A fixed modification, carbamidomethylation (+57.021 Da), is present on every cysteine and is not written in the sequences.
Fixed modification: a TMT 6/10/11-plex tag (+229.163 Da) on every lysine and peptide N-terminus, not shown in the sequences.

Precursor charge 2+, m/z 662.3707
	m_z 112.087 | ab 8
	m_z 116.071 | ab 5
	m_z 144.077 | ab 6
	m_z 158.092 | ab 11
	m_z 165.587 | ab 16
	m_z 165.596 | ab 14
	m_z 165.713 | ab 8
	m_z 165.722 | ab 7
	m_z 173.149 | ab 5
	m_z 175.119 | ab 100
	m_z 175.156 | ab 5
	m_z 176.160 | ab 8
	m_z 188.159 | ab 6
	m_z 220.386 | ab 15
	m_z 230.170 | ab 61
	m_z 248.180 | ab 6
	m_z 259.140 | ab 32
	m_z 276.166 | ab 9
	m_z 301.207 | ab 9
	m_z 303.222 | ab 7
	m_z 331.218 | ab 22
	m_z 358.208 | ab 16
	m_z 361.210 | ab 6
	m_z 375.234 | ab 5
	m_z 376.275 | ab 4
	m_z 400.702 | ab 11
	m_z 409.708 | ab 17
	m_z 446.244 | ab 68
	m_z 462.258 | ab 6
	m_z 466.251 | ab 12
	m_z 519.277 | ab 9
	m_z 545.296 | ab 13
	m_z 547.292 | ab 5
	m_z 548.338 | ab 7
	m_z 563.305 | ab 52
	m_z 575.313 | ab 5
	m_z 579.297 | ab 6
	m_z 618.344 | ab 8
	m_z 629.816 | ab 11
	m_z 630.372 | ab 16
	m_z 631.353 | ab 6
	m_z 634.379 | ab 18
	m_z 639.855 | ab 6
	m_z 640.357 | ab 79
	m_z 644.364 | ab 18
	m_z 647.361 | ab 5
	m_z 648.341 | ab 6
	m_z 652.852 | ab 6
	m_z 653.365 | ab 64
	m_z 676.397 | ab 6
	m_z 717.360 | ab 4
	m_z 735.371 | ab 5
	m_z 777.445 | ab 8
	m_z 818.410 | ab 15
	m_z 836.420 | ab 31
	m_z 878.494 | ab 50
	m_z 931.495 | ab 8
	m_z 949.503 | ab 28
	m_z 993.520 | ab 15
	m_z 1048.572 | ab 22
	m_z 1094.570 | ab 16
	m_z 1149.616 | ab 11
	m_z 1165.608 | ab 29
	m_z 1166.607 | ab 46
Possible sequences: {"TDTTSTIVTR": "firm"}
Formula: C52[13C]4H99N14[15N]O21
Theoretical neutral mass: 1322.7244 Da
Explained intensity: 54%
Protein's organism: Oceanidesulfovibrio marinus
Residues the ladder does not order: none
Identified fragments: 112.087: Imm-R-17 | 158.092: y_1-17 | 175.119: y_1 | 230.170: whole tag | 259.140: y_2-17 | 276.166: y_2 | 303.222: a_1 | 331.218: b_1 | 358.208: y_3-17 | 375.234: y_3 | 446.244: b_2 | 547.292: b_3 | 648.341: b_4 | 653.365: prec-18^2+ | 676.397: y_6 | 717.360: b_5-18 | 735.371: b_5 | 777.445: y_7 | 818.410: b_6-18 | 836.420: b_6 | 878.494: y_8 | 931.495: b_7-18 | 949.503: b_7 | 993.520: y_9 | 1048.572: b_8 | 1149.616: b_9

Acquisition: Organism: Oceanidesulfovibrio marinus. Sample details: run type: fraction series; strain: CS1; material: cells. Proteolysis was carried out with trypsin. These are HCD spectra acquired on Q Exactive Plus.